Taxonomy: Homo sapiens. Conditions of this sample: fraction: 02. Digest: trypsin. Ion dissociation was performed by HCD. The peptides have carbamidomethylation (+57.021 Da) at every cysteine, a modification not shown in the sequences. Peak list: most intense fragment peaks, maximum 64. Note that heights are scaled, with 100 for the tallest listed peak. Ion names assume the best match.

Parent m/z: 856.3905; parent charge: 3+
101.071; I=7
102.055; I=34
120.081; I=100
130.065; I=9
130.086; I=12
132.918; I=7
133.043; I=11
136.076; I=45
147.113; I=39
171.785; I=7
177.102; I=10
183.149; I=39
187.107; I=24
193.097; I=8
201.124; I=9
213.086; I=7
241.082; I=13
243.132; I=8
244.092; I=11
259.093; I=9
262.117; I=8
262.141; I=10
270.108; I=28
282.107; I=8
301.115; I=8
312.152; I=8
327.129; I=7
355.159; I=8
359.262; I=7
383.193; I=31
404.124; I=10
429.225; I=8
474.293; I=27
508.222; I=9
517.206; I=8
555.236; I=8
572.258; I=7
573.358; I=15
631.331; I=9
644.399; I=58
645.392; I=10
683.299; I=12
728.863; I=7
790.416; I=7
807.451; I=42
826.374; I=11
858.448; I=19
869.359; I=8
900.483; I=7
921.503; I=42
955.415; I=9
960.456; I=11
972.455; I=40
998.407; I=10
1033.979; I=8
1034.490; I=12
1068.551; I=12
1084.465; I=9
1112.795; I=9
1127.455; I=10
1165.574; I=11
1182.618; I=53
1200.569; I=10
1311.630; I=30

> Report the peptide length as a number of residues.
23 residues.

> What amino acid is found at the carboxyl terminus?
Lysine, symbol K.

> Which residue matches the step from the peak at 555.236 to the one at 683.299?
That is a gap of 128.063, so it matches glutamine (Q) (residue mass 128.059).

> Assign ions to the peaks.
147.113 is y1 +K | 359.262 is y3 +LV | 474.293 is y4 +D | 573.358 is y5 +V | 644.399 is y6 +A | 807.451 is y7 +Y | 921.503 is y8 +N | 1182.618 is y11 +GGF | 270.108 is b3 +GDP | 383.193 is b4 +I | 555.236 is b6 +GD | 683.299 is b7 +Q | 998.407 is b9 +WE | 1127.455 is b10 +E | 130.086 is y1-NH3 | 1165.574 is y11-NH3 | 1084.465 is y19-NH3(2+) | 213.086 is internal DP | 241.082 is internal EE-H2O | 244.092 is internal DQ | 259.093 is internal EE | 262.117 is internal FN | 301.115 is internal GDQ | 101.071 is imm Q | 102.055 is imm E | 120.081 is imm F | 136.076 is imm Y

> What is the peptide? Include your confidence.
{"GDPIGDQWEEEEGGFNYAVDLVK": "99%"}

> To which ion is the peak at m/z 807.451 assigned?
Identity of m/z 807.451: y7 - the last 7 residues (YAVDLVK), charge 1+.

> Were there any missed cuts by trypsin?
Count: 0.

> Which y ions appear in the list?
y1, y3, y4, y5, y6, y7, y8 and y11.